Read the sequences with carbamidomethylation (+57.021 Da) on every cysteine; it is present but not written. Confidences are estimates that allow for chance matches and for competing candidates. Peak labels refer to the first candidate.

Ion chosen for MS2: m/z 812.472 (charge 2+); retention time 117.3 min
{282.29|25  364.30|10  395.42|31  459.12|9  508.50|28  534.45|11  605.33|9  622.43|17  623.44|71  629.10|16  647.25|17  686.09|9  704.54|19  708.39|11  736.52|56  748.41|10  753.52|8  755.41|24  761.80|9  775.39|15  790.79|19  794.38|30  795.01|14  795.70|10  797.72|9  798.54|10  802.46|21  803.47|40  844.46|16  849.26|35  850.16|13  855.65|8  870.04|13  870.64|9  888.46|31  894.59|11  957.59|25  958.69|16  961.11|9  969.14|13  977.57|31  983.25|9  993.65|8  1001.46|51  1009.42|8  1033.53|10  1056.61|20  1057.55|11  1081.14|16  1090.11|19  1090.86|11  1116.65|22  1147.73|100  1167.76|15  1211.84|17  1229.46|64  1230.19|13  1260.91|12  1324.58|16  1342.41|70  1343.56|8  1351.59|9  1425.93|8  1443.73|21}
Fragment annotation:
y2	282.29
y3	395.42
y4	508.50
y5	623.44
y6	736.52
y7	849.26
y8	977.57
y10	1147.73
y11	1260.91
y12^2+	704.54
b3	364.30
b5	534.45
b6	647.25
b7	775.39
b8	888.46
b9	1001.46
b10	1116.65
b11	1229.46
b13	1443.73
y5-H2O	605.33
b4-H2O	459.12
prec-H2O^2+	803.47
y7 isotope	850.16
Top candidate: SEFIGLQLLDILTR(+6) [very strong]
Modifications: a heavy SILAC label on R14; Monoisotopic mass: 1622.9339 Da; Bond coverage: 12 of 13; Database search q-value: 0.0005; Source protein: Inverted formin-2 (Inf2, Q0GNC1); Position in protein: 219-232; Species: Mus musculus; Residues whose order the peaks leave open: S1-E2

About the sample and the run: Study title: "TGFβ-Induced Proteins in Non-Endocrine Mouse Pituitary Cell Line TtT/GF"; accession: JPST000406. organism=Mus musculus. Conditions of this sample: strain: TtT/GF; material: cultured cells; silac mix: vehicle (light) and TGFβ (heavy); fraction: fraction 3. Enzymatic digestion was performed using trypsin. Instrument for these spectra: LTQ Orbitrap. The fragment scans are low resolution (about ±0.5 m/z).